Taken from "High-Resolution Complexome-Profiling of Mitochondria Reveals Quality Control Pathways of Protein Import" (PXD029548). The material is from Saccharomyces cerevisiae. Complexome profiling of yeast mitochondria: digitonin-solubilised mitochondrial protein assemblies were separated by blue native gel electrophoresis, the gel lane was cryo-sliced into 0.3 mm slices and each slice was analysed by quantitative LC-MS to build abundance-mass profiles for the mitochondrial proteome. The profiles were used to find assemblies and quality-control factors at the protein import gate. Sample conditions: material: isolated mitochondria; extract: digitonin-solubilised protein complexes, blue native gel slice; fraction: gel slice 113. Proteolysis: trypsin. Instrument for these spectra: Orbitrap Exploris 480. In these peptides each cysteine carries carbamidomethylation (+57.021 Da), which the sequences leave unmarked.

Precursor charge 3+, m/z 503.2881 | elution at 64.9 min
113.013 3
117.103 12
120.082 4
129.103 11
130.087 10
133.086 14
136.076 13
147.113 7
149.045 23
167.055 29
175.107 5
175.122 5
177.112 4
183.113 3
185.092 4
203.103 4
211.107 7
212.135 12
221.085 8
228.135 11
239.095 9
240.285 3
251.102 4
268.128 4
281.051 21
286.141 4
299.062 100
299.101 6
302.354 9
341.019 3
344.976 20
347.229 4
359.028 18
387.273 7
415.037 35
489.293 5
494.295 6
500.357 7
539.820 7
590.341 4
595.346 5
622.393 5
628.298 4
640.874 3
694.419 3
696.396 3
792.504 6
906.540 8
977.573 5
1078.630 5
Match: VQTTTANGIKFSLK
Certainty: 0.99
Molecular formula: C67H114N18O21
Error: +1.2 ppm
Bonds covered: 10 of 13
Precursor neutral mass: 1506.842 Da
Fragment assignments:
113.013 3 (?)
117.103 12 (?)
120.082 4 (immonium F)
129.103 11 (y1-H2O)
130.087 10 (y1-NH3)
133.086 14 (?)
136.076 13 (?)
147.113 7 (y1)
149.045 23 (?)
167.055 29 (?)
175.107 5 (?)
175.122 5 (?)
177.112 4 (?)
183.113 3 (?)
185.092 4 (?)
203.103 4 (?)
211.107 7 (b2-NH3)
212.135 12 (?)
221.085 8 (?)
228.135 11 (b2)
239.095 9 (?)
240.285 3 (?)
251.102 4 (?)
268.128 4 (?)
281.051 21 (?)
286.141 4 (?)
299.062 100 (?)
299.101 6 (?)
302.354 9 (?)
341.019 3 (?)
344.976 20 (?)
347.229 4 (y3)
359.028 18 (?)
387.273 7 (?)
415.037 35 (?)
489.293 5 (y9++)
494.295 6 (y4)
500.357 7 (?)
539.820 7 (y10++)
590.341 4 (y11++)
595.346 5 (?)
622.393 5 (y5)
628.298 4 (?)
640.874 3 (y12++)
694.419 3 (?)
696.396 3 (?)
792.504 6 (y7)
906.540 8 (y8)
977.573 5 (y9)
1078.630 5 (y10)